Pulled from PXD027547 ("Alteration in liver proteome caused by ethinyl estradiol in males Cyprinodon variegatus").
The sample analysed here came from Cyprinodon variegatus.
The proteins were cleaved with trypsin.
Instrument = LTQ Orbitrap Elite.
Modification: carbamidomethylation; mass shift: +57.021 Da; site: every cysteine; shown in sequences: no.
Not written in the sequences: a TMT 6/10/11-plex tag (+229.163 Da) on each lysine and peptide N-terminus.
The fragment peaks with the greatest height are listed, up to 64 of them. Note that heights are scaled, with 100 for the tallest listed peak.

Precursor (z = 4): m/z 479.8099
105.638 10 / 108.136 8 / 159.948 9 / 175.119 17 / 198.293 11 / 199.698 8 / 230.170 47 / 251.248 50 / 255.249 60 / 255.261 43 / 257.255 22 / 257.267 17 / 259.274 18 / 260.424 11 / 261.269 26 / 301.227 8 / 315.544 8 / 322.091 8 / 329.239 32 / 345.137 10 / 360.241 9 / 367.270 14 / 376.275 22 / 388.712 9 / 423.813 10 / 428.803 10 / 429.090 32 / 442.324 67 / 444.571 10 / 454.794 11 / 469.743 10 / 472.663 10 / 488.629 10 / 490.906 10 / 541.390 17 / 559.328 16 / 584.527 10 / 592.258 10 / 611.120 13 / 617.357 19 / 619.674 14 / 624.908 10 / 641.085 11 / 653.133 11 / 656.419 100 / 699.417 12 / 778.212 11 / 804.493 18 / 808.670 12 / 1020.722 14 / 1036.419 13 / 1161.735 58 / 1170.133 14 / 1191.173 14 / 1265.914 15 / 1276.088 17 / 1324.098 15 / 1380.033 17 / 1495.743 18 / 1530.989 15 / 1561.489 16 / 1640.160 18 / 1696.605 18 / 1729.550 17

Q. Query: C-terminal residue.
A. K (lysine).

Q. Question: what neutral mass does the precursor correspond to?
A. 1915.210 Da, which is the difference m/z − 1.00728 multiplied by 4.

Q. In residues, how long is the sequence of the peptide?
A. Its length is 11 residues.

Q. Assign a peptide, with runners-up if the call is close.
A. VLVDVSNNLKK (almost certain)

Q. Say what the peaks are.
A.
ion	m/z
y1	376.275
y2^2	367.270
y3^2	423.813
y6	1161.735
b1	329.239
b2	442.324
b3	541.390
b4	656.419
tag ion	230.170

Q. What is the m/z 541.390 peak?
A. The ion b3 gives the peak at m/z 541.390; it corresponds to the first 3 residues (VLV), charge 1+.

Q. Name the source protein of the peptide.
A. STEAP family member 4 (A0A3Q2FQP2), residues 104 to 114.